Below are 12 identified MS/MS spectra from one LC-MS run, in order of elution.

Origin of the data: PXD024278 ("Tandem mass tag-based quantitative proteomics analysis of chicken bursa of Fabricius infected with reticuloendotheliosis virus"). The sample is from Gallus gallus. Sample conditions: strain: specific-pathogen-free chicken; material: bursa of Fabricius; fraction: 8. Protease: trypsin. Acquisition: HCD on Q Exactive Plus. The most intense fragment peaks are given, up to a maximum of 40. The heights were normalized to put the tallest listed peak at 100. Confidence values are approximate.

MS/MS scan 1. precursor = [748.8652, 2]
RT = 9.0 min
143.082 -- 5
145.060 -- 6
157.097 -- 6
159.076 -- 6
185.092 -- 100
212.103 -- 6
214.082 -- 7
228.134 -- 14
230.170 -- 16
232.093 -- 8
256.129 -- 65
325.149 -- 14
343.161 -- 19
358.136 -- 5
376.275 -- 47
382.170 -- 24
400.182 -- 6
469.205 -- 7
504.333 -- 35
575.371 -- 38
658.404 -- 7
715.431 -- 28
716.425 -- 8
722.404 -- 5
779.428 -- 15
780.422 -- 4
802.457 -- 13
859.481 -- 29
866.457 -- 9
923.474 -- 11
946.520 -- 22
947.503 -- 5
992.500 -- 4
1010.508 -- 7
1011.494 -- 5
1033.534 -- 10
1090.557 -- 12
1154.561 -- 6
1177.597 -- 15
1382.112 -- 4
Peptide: (+42.01)-AAASGSSGSGM(+15.99)AQK(+229.16) (confident)
Elemental formula: C56[13C]4H102N17[15N]O24S; Calculated mass: 1495.7140 Da; Mass error: +1.3 ppm; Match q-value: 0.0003
Annotated peaks:
376.28: y1
504.33: y2
575.37: y3
722.40: y4
779.43: y5
866.46: y6
923.47: y7
1010.51: y8
1154.56: y10
185.09: b2
256.13: b3
343.16: b4
400.18: b5
658.40: y4-CH4SO
715.43: y5-CH4SO
802.46: y6-CH4SO
859.48: y7-CH4SO
946.52: y8-CH4SO
992.50: y8-H2O
1177.60: y11-CH4SO
325.15: b4-H2O
382.17: b5-H2O
469.21: b6-H2O
157.10: a2
228.13: a3
143.08: AA internal
145.06: SG internal
159.08: AS internal
214.08: SGS-H2O internal
232.09: SGS internal
230.17: cleaved tag

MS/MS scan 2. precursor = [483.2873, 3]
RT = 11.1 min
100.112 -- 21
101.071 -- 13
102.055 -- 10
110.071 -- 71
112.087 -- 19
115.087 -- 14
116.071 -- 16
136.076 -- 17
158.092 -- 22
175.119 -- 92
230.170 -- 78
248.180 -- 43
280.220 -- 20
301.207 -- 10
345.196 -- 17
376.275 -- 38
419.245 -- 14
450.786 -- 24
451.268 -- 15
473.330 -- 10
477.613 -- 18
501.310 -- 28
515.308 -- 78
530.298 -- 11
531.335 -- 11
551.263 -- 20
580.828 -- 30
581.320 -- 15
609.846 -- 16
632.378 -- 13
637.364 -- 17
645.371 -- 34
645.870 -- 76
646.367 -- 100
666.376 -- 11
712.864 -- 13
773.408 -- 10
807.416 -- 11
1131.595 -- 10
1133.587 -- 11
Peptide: (+229.16)-K(+229.16)QQGEMLR (probable)
Elemental formula: C56[13C]8H112N16[15N]2O17S; Calculated mass: 1446.8383 Da; Mass error: +1.2 ppm; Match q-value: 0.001; Source protein: Zinc finger protein 318 (ZNF318, A0A8V0XP78); Protein positions: 883-890; Organism: Gallus gallus
Annotated peaks:
175.12: y1
419.25: y3
450.79: b4^2
515.31: b5^2
580.83: b6^2
637.36: b7^2
158.09: y1-NH3
477.61: prec-NH3^3
101.07: immonium Q
102.06: immonium E
112.09: immonium R-NH3
230.17: cleaved tag

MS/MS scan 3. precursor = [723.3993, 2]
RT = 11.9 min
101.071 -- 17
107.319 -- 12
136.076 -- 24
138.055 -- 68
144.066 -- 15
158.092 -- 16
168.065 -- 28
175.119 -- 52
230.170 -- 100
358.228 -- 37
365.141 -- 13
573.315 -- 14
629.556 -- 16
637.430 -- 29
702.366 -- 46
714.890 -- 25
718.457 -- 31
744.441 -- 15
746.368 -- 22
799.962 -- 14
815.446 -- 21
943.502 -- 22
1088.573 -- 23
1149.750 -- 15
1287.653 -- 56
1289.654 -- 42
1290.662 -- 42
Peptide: (+229.16)-QQSELQSQIR (confident)
Elemental formula: C57[13C]4H105N18[15N]O21; Calculated mass: 1444.7837 Da; Mass error: +0.2 ppm; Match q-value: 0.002; Source protein: LIM and SH3 domain protein 1 (LASP1, A0A8V1A7V7); Protein positions: 76-85; Organism: Gallus gallus
Annotated peaks:
175.12: y1
744.44: y6
1088.57: y9
358.23: b1
573.32: b3
702.37: b4
815.45: b5
943.50: b6
158.09: y1-NH3
714.89: prec-NH3^2
101.07: immonium Q
230.17: cleaved tag

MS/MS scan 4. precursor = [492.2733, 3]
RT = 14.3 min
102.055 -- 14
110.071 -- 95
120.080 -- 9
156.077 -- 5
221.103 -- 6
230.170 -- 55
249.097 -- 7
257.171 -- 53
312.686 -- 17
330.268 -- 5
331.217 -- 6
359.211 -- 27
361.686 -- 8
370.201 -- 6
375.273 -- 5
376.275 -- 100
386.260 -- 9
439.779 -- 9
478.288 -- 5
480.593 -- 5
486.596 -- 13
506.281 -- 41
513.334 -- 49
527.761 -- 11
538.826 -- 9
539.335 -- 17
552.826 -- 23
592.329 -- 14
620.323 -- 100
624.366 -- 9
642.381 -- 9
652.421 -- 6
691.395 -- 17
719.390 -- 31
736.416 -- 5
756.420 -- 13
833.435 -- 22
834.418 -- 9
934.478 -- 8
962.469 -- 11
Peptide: (+229.16)-EFNVNEHK(+229.16) (confident)
Elemental formula: C60[13C]8H105N15[15N]2O19; Calculated mass: 1473.7982 Da; Mass error: -0.1 ppm; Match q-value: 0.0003; Source protein: 1-phosphatidylinositol 4,5-bisphosphate phosphodiesterase gamma (PLCG2, A0A8V0XNI4); Protein positions: 1287-1294; Organism: Gallus gallus
Annotated peaks:
376.28: y1
513.33: y2
257.17: y2^2
642.38: y3
756.42: y4
359.21: b1
506.28: b2
620.32: b3
719.39: b4
833.44: b5
962.47: b6
624.37: y3-H2O
312.69: y3-H2O^2
370.20: y4-NH3^2
331.22: a1
478.29: a2
592.33: a3
691.40: a4
934.48: a6
486.60: prec-NH3^3
102.06: immonium E
110.07: immonium H
120.08: immonium F
230.17: cleaved tag

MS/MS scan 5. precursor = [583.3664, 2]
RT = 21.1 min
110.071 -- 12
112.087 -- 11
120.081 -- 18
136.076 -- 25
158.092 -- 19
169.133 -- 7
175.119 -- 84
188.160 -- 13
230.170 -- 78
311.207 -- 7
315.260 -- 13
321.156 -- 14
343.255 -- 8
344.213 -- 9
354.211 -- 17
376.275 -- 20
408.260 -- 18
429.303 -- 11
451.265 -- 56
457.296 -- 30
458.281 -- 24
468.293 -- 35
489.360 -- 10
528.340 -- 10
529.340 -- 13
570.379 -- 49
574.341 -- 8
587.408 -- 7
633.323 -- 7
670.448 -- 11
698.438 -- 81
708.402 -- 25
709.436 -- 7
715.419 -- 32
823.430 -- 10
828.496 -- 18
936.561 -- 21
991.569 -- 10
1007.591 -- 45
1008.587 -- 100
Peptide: (+229.16)-GGLLQPPVR (confident)
Elemental formula: C50[13C]4H93N14[15N]O13; Calculated mass: 1164.7182 Da; Mass error: +0.1 ppm; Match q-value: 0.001
Annotated peaks:
175.12: y1
468.29: y4
709.44: y6
344.21: b2
457.30: b3
570.38: b4
698.44: b5
158.09: y1-NH3
354.21: y3-NH3
451.27: y4-NH3
429.30: a3
670.45: a5
112.09: immonium R-NH3
230.17: cleaved tag

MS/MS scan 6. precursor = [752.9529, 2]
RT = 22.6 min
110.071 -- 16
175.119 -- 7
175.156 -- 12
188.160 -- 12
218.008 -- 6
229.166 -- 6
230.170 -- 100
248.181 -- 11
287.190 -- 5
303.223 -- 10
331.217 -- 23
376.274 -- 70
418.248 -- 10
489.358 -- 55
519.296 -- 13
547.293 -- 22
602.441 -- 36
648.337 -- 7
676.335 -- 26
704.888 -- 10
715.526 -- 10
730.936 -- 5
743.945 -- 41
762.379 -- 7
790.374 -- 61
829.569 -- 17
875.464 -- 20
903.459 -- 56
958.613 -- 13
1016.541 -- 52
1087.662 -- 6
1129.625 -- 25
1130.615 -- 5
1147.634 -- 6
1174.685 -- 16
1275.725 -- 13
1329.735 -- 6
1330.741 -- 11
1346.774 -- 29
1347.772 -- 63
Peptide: (+229.16)-TSEENIILK(+229.16) (confident)
Elemental formula: C61[13C]8H119N13[15N]2O21; Calculated mass: 1503.8914 Da; Mass error: -0.1 ppm; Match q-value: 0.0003
Annotated peaks:
376.27: y1
489.36: y2
602.44: y3
715.53: y4
829.57: y5
958.61: y6
1087.66: y7
1174.69: y8
331.22: b1
418.25: b2
547.29: b3
676.34: b4
790.37: b5
903.46: b6
1016.54: b7
1129.63: b8
303.22: a1
519.30: a3
648.34: a4
762.38: a5
875.46: a6
743.95: prec-H2O^2
230.17: cleaved tag

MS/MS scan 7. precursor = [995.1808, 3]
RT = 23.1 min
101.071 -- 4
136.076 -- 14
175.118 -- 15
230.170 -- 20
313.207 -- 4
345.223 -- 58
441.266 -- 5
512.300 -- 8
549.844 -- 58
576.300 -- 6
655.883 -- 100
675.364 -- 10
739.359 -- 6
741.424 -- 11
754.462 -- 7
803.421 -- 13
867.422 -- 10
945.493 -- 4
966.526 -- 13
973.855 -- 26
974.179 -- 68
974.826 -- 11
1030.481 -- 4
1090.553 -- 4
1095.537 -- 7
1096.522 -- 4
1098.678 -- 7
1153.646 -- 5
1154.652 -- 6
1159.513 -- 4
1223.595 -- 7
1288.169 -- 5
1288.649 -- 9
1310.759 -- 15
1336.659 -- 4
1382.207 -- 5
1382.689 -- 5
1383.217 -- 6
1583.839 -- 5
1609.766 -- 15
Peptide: (+229.16)-M(+15.99)QAYQYEQISADPDK(+229.16)PLADGIR (confident)
Elemental formula: C125[13C]8H209N31[15N]2O42S; Calculated mass: 2982.5163 Da; Mass error: +1.4 ppm; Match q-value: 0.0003; Source protein: Transcription elongation factor SPT6 (SUPT6H, A0A8V1AIS5); Protein positions: 419-440; Organism: Gallus gallus
Annotated peaks:
175.12: y1
345.22: y3
741.42: y7
1098.68: y8
549.84: y8^2
1310.76: y10
655.88: y10^2
576.30: b3
739.36: b4
867.42: b5
1030.48: b6
441.27: b2-CH4SO
512.30: b3-CH4SO
675.36: b4-CH4SO
803.42: b5-CH4SO
1609.77: b12-CH4SO
101.07: immonium Q
136.08: immonium Y
230.17: cleaved tag

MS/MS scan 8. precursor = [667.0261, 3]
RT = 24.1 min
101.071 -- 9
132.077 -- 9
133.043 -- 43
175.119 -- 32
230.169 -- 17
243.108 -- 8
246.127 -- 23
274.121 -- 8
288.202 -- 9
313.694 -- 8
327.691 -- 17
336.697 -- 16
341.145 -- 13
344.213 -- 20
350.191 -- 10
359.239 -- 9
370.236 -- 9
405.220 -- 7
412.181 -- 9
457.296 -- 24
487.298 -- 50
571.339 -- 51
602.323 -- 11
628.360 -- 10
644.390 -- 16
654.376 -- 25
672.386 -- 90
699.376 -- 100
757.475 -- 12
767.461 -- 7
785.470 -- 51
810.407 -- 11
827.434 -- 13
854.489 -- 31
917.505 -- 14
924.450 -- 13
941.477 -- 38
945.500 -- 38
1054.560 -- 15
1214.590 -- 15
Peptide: (+229.16)-NLNTLC(+57.02)INQPDQALR (confident)
Elemental formula: C81[13C]4H144N25[15N]O27S; Calculated mass: 1998.0519 Da; Mass error: +2.3 ppm; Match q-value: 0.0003; Source protein: Ribonuclease homolog (P30374); Protein positions: 77-91; Organism: Gallus gallus
Annotated peaks:
175.12: y1
288.20: y2
359.24: y3
487.30: y4
602.32: y5
699.38: y6
350.19: y6^2
827.43: y7
941.48: y8
1054.56: y9
1214.59: y10
344.21: b1
457.30: b2
571.34: b3
672.39: b4
785.47: b5
945.50: b6
810.41: y7-NH3
405.22: y7-H2O^2
924.45: y8-NH3
654.38: b4-H2O
767.46: b5-H2O
644.39: a4
757.48: a5
917.51: a6
243.11: NQ internal
246.13: LC(+57.02)-CO internal
274.12: LC(+57.02) internal
341.15: QPD internal
412.18: PDQA internal
101.07: immonium Q
133.04: immonium C(cam)
230.17: cleaved tag

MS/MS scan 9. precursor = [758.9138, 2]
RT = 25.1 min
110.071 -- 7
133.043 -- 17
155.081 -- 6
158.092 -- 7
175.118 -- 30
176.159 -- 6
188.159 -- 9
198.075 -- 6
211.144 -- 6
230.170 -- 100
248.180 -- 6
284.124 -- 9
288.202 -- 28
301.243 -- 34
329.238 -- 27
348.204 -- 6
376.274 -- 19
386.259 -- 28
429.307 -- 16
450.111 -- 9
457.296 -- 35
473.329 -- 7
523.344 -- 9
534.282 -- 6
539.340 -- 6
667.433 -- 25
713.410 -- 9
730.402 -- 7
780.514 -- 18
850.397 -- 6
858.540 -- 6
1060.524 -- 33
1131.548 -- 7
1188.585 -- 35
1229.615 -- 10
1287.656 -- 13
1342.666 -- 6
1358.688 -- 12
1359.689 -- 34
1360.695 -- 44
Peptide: (+229.16)-VGAPLIC(+57.02)C(+57.02)EIR (confident)
Elemental formula: C62[13C]4H114N17[15N]O18S2; Calculated mass: 1515.8104 Da; Mass error: +1.7 ppm; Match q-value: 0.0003; Source protein: long-chain-fatty-acid--CoA ligase (ACSL4, A0A8V0YSN7); Protein positions: 488-498; Organism: Gallus gallus
Annotated peaks:
175.12: y1
288.20: y2
1060.52: y8
1188.59: y10
329.24: b1
386.26: b2
457.30: b3
667.43: b5
780.51: b6
1229.62: b9
158.09: y1-NH3
301.24: a1
211.14: PL internal
450.11: C(+57.02)C(+57.02)E internal
133.04: immonium C(cam)
230.17: cleaved tag

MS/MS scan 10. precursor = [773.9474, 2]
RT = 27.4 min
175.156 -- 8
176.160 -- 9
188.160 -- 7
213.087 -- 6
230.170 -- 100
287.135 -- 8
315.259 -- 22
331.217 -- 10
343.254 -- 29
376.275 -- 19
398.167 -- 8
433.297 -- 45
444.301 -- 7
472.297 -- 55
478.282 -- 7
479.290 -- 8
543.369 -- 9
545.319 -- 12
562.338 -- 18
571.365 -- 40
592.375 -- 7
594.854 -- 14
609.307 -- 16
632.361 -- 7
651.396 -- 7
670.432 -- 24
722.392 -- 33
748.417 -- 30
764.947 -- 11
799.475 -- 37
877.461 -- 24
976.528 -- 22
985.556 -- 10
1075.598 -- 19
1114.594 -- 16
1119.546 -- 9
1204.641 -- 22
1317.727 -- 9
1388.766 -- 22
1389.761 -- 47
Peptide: (+229.16)-IEVVEWEGK(+229.16) (confident)
Elemental formula: C66[13C]8H117N13[15N]2O20; Calculated mass: 1545.8808 Da; Mass error: -0.4 ppm; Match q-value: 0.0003; Source protein: Gamma-glutamylaminecyclotransferase (GGACT, A0A3Q2U3N8); Protein positions: 95-103; Organism: Gallus gallus
Annotated peaks:
376.28: y1
433.30: y2
562.34: y3
748.42: y4
877.46: y5
976.53: y6
1075.60: y7
1204.64: y8
343.25: b1
472.30: b2
571.37: b3
670.43: b4
799.48: b5
985.56: b6
1114.59: b7
545.32: y3-NH3
315.26: a1
444.30: a2
543.37: a3
764.95: prec-H2O^2
230.17: cleaved tag

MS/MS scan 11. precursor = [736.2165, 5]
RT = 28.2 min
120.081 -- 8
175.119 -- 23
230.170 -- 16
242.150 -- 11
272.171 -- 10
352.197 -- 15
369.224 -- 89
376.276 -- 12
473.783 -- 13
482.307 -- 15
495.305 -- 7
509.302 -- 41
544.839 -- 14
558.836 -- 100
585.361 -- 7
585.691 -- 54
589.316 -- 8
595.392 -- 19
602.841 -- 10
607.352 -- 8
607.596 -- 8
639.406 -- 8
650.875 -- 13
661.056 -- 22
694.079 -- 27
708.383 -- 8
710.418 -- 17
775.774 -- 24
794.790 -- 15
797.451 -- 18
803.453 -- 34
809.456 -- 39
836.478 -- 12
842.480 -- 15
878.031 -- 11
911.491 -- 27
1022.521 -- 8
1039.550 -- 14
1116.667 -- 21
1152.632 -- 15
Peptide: (+229.16)-K(+229.16)TEEAVPSPK(+229.16)PEVMNTVLQNSDLLPPR (confident)
Elemental formula: C154[13C]12H277N38[15N]3O49S; Calculated mass: 3676.0478 Da; Mass error: -0.5 ppm; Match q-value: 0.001; Source protein: Coatomer subunit beta' (COPB2, A0A8V1A960); Protein positions: 865-891; Organism: Gallus gallus
Annotated peaks:
175.12: y1
272.17: y2
369.22: y3
482.31: y4
595.39: y5
710.42: y6
797.45: y7
911.49: y8
1039.55: y9
1152.63: y10
473.78: b4^2
509.30: b5^2
1116.67: b6
558.84: b6^2
650.88: b8^2
878.03: b10^2
585.69: b10^3
661.06: b12^3
694.08: b13^3
775.77: b15^3
809.46: b16^3
842.48: b17^3
352.20: y3-NH3
1022.52: y9-NH3
242.15: LQ internal
639.41: PSPK(+229.16) internal
230.17: cleaved tag

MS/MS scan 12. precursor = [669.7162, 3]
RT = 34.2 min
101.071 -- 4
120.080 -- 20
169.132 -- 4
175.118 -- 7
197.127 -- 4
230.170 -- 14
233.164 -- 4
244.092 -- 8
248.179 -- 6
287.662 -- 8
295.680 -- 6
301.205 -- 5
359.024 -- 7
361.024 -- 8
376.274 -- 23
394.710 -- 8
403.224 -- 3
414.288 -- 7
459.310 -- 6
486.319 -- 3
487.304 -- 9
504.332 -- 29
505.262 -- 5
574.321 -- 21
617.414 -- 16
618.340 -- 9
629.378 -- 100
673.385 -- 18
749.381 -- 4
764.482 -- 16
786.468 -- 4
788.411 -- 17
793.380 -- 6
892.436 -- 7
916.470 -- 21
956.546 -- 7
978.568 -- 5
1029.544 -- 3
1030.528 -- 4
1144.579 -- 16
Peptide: (+229.16)-ALC(+57.02)VDQLDVFLQK(+229.16) (confident)
Elemental formula: C85[13C]8H153N19[15N]2O25S; Calculated mass: 2006.1276 Da; Mass error: -0.4 ppm; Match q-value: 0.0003; Source protein: RNA-binding protein 26 (RBM26, A0A1D5NWP6); Protein positions: 51-63; Organism: Gallus gallus
Annotated peaks:
376.27: y1
504.33: y2
617.41: y3
764.48: y4
978.57: y6
301.21: b1
414.29: b2
574.32: b3
673.39: b4
788.41: b5
916.47: b6
1029.54: b7
1144.58: b8
486.32: y2-H2O
487.30: y2-NH3
244.09: DQ internal
101.07: immonium Q
120.08: immonium F
230.17: cleaved tag